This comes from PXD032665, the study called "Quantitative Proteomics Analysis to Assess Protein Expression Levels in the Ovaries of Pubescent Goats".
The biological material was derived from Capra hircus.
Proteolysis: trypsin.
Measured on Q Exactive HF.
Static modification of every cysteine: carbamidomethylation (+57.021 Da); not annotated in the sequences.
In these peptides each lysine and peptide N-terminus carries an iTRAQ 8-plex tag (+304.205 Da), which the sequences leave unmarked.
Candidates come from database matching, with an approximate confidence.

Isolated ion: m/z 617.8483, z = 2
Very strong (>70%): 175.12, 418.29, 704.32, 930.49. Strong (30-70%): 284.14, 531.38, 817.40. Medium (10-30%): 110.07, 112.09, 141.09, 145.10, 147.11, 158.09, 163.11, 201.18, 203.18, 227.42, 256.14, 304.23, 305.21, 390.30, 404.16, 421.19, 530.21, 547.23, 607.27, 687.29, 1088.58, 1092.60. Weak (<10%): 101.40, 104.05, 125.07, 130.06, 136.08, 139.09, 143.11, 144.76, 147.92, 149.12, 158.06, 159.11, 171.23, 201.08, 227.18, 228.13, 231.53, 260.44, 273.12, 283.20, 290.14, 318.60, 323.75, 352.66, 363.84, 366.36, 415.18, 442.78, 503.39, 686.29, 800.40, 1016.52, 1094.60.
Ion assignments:
y1 175.12
b1 418.29
y5 704.32
int PW 284.14
y6 817.40
b2 531.38
y5-NH3 687.29
int PW-CO 256.14
int PWMD 530.21
a1 390.30
y3-NH3 404.16
y3 421.19
y1-NH3 158.09
R-NH3 immonium 112.09
y4 607.27
y2-NH3 273.12
y2 290.14
a2 503.39
y5^2+ 352.66
int PWM 415.18
M immonium 104.05
Leading candidate: LLPWMDR, probability 99%
Monoisotopic mass: 1233.6847 Da; Explained intensity: 54%; Order taken from the database: none